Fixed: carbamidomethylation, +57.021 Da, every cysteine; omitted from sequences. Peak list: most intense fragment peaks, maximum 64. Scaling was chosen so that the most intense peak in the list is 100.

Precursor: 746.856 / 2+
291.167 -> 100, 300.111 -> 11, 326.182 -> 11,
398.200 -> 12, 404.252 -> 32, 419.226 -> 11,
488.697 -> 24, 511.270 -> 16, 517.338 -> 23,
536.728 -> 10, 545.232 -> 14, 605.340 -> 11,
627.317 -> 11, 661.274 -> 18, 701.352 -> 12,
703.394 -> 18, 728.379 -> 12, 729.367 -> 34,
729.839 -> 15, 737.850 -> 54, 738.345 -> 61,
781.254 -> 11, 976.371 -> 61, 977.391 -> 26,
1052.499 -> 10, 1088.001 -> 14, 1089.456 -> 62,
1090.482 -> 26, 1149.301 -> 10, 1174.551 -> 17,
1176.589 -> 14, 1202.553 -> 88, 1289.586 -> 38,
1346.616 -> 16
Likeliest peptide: CRTNEEGELLSGK (confident, 99%)
Formula: C59H101N19O24S; Calculated monoisotopic mass: 1491.6988 Da; Intensity explained: 73%; Bond coverage: 8 of 12; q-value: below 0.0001; Residues the ladder does not order: C1-R2, T3-E5, G7-E8
Ion assignments:
291.167 -> 100 [y3], 300.111 -> 11 [b2-NH3], 326.182 -> 11 [?],
398.200 -> 12 [?], 404.252 -> 32 [y4], 419.226 -> 11 [?],
488.697 -> 24 [b8++], 511.270 -> 16 [?], 517.338 -> 23 [y5],
536.728 -> 10 [b9-NH3++], 545.232 -> 14 [b9++], 605.340 -> 11 [?],
627.317 -> 11 [?], 661.274 -> 18 [b5], 701.352 -> 12 [?],
703.394 -> 18 [y7], 728.379 -> 12 [?], 729.367 -> 34 [?],
729.839 -> 15 [?], 737.850 -> 54 [prec-H2O++], 738.345 -> 61 [prec-NH3++],
781.254 -> 11 [?], 976.371 -> 61 [b8], 977.391 -> 26 [?],
1052.499 -> 10 [?], 1088.001 -> 14 [?], 1089.456 -> 62 [b9],
1090.482 -> 26 [?], 1149.301 -> 10 [?], 1174.551 -> 17 [a10],
1176.589 -> 14 [y11], 1202.553 -> 88 [b10], 1289.586 -> 38 [b11],
1346.616 -> 16 [b12]

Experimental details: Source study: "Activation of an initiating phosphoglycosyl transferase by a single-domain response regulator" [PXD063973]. The sample material stems from Myxococcus xanthus DK 1622. Experimental condition: strain: DK1622 background; material: cells. enzyme=trypsin. The spectra come from Orbitrap Exploris 480, and fragmentation was by HCD.